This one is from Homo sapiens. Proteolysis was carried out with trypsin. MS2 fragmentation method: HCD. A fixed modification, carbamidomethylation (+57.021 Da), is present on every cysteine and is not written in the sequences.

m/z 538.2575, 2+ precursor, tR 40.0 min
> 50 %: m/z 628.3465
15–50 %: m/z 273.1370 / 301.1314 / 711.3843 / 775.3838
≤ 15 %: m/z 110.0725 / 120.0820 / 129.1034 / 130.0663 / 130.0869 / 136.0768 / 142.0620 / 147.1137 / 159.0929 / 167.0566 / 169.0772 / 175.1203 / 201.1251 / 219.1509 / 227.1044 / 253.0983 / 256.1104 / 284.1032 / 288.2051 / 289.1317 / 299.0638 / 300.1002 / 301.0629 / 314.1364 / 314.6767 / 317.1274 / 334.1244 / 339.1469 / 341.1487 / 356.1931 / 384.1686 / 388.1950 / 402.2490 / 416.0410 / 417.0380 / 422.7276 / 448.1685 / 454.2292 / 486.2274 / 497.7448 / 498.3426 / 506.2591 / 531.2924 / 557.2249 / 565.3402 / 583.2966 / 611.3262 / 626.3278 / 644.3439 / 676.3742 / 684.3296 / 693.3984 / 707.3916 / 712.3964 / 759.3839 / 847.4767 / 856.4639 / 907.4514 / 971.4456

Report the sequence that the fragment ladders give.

The precursor appears at m/z 538.2575 with charge 2+; its neutral mass is 1074.500 Da.

y series read C-terminus first; origin at water plus a proton (19.018):
y1 175.1203: +156.1025 = R
y2 288.2051: +113.0848 = L/I
y3 402.2490: +114.0439 = N
y4 531.2924: +129.0434 = E
y5 628.3465: +97.0541 = P
y6 775.3838: +147.0373 = M(+15.99)
Going from the last y ion to the whole peptide (MH+): 300.12 = perhaps H + Y, or N + W (order unknown)

The b series is read from the N-terminus and starts from a proton (1.007):
b2 301.1314: +300.1241 = perhaps H + Y, or N + W (order unknown)
b3 448.1685: +147.0371 = M(+15.99)

From these steps alone: [300.1241]M(+15.99)PENLR. I and L are not distinguished.

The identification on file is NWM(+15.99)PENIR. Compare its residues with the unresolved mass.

- NW: calculated 300.122, observed 300.1241
The whole peptide comes to 1074.492 Da, against 1074.500 measured.

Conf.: near certain
What each peak is: y5 (628.3465), y6 (775.3838), a2 (273.1370), y6-CH4SO (711.3843), b2 (301.1314), immonium W (159.0929), y1 (175.1203), b3 (448.1685), b3-CH4SO (384.1686), b2-NH3 (284.1032), precursor-CH4SO++ (506.2591), y3 (402.2490), y5++ (314.6767), y4 (531.2924), y6-CH4SO++ (356.1931), internal PEN (341.1487), internal PE (227.1044), y2 (288.2051), internal WM(+15.99) (334.1244), y6++ (388.1950)